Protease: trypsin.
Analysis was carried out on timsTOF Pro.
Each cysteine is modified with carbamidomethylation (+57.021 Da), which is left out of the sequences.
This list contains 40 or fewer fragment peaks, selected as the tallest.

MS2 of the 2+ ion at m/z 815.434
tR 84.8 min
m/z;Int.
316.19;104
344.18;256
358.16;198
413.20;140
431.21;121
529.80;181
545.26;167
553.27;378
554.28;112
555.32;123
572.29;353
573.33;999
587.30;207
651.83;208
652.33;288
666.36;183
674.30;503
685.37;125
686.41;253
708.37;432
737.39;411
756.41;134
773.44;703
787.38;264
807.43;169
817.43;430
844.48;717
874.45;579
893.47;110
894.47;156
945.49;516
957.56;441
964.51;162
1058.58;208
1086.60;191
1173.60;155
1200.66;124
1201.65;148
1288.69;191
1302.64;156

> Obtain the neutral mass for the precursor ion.
The expression (m/z − 1.00728) × 2 evaluates to 1628.853 Da.

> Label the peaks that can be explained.
553.27 -> y4; 666.36 -> y5; 737.39 -> y6; 874.45 -> y7; 945.49 -> y8; 1058.58 -> y9; 529.80 -> y9++; 1173.60 -> y10; 587.30 -> y10++; 1302.64 -> y11; 651.83 -> y11++; 708.37 -> y12++; 572.29 -> b5; 685.37 -> b6; 756.41 -> b7; 893.47 -> b8; 964.51 -> b9; 554.28 -> b5-H2O; 358.16 -> internal IED; 652.33 -> y11++ isotope

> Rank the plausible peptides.
TLIEDIAHALYQSR (confidence 0.99)

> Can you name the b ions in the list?
b5, b6, b7, b8 and b9.

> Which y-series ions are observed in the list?
y4, y5, y6, y7, y8, y9, y10, y11 and y12.

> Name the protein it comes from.
Short-chain dehydrogenase/reductase 3 (JYZ213_LOCUS25879, A0A814V0Y4, Adineta steineri), residues 449 to 462 (shared; other genes: 4).